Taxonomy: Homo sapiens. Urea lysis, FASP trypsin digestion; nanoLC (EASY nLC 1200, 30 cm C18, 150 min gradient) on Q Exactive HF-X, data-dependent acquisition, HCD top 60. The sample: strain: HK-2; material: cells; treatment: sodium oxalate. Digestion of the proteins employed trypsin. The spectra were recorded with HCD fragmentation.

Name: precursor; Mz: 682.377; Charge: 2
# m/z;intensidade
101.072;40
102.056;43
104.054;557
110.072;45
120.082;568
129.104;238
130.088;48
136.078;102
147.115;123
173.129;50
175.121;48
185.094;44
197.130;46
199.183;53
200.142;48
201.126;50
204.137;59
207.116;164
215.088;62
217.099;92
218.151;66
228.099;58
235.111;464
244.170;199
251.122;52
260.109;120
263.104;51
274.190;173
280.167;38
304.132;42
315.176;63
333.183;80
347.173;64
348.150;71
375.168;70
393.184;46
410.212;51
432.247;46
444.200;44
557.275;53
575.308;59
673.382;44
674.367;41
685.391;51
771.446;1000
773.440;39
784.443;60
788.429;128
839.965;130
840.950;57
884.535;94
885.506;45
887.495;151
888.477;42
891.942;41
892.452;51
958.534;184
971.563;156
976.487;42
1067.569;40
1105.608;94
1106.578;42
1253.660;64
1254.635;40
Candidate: GTSFSIPVVSDVR (high)
Molecular formula: C60H98N16O20; Theoretical neutral mass: 1362.7143 Da; Bonds covered: 6 of 12; Protein: Ribosomal RNA small subunit methyltransferase NEP1 (EMG1, Q92979); Location: 175-187; Neutral mass: 1362.739 Da; Peptide ends: one end was not made by the enzyme; Stretches of unproven order: G1-F4, P7-V9, S10-D11
Assignments: {"771.446": "y7", "120.082": "immonium F", "274.190": "y2", "971.563": "y9", "884.535": "y8", "375.168": "b4-H2O", "228.099": "b3-H2O", "175.121": "y1", "393.184": "b4", "888.477": "b9"}